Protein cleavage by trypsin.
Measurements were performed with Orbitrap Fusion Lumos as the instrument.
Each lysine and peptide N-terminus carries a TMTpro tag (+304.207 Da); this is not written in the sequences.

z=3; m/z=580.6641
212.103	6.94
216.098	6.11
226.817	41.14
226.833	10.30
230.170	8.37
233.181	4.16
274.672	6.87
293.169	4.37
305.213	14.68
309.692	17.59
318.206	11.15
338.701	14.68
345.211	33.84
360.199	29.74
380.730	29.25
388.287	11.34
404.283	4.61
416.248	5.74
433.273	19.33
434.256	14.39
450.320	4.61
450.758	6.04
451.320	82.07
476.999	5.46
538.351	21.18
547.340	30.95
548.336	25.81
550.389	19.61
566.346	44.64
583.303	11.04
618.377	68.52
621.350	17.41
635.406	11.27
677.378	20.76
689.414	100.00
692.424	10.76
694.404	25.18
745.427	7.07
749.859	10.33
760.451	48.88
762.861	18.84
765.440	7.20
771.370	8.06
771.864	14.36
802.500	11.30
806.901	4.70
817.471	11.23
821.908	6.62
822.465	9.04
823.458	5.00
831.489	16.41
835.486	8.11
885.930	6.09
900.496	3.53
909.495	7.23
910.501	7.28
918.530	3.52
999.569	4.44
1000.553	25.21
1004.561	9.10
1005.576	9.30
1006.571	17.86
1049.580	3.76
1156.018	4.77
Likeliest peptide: EIAAAASGAQS[+27.9949]K 90%
Modifications: formylation on S11
Calculated mass: 1738.9711 Da
Mass error: -0.3 ppm
Intensity explained: 51%
Backbone bonds with an ion: 11 of 11
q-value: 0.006
Protein: Putative methyl accepting chemotaxis protein (Bd1340, Q6MNB9)
Taxon: Bdellovibrio bacteriovorus
Observed mass: 1738.970 Da
Order not shown by the fragments: none
Marked peaks: 216.098 (internal ASG) | 274.672 (y2-H2O(2+)) | 305.213 (tag ion) | 338.701 (y3-H2O(2+)) | 434.256 (b1) | 451.320 (y1) | 547.340 (b2) | 548.336 (y2-H2O) | 566.346 (y2) | 618.377 (b3) | 677.378 (y3-NH3) | 689.414 (b4) | 694.404 (y3) | 760.451 (b5) | 765.440 (y4) | 822.465 (y5) | 831.489 (b6) | 909.495 (y6) | 910.501 (y6 13C)